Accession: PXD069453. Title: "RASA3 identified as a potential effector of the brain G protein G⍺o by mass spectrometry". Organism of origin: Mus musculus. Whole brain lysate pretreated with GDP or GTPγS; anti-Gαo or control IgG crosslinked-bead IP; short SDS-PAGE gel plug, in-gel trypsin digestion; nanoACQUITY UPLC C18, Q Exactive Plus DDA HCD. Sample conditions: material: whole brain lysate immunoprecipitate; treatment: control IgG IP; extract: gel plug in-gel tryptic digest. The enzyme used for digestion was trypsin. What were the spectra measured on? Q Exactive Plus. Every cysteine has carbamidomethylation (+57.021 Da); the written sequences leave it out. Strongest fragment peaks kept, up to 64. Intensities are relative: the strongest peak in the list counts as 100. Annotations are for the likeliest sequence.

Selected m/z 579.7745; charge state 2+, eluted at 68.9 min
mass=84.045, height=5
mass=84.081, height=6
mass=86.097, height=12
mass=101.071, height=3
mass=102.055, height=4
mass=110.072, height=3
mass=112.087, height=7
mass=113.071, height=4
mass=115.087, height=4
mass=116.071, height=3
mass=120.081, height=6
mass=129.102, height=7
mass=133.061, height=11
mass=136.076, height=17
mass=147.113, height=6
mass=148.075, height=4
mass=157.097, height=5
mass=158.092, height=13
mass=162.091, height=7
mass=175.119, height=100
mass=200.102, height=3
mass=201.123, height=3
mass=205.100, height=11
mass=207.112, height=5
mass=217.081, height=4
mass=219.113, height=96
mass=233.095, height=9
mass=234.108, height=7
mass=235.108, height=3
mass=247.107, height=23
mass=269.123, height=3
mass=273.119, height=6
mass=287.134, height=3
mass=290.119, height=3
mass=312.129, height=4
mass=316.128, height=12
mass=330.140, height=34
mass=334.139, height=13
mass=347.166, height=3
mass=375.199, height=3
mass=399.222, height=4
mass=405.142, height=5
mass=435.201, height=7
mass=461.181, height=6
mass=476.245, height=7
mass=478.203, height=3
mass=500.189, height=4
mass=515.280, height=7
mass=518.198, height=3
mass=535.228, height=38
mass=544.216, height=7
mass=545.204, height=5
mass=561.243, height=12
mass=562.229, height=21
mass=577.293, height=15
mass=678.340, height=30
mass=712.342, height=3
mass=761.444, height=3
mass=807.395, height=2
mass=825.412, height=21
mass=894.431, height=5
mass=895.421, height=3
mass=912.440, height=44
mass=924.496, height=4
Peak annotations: 175.119 is y1 +R | 375.199 is y3 +AE | 476.245 is y4 +T | 577.293 is y5 +T | 678.340 is y6 +T | 825.412 is y7 +F | 912.440 is y8 +S | 84.045 is b1 +(+26)-G | 247.107 is b2 +Y | 334.139 is b3 +S | 158.092 is y1-NH3 | 287.134 is y2-NH3 | 807.395 is y7-H2O | 894.431 is y8-H2O | 895.421 is y8-NH3 | 316.128 is b3-H2O | 219.113 is a2 | 207.112 is internal SF-CO | 235.108 is internal SF | 102.055 is imm(E) | 112.087 is imm(R-NH3) | 120.081 is imm(F) | 136.076 is imm(Y)
Proposed sequence: (+26)-GYSFTTTAER - 80%
Neutral mass: 1157.534 Da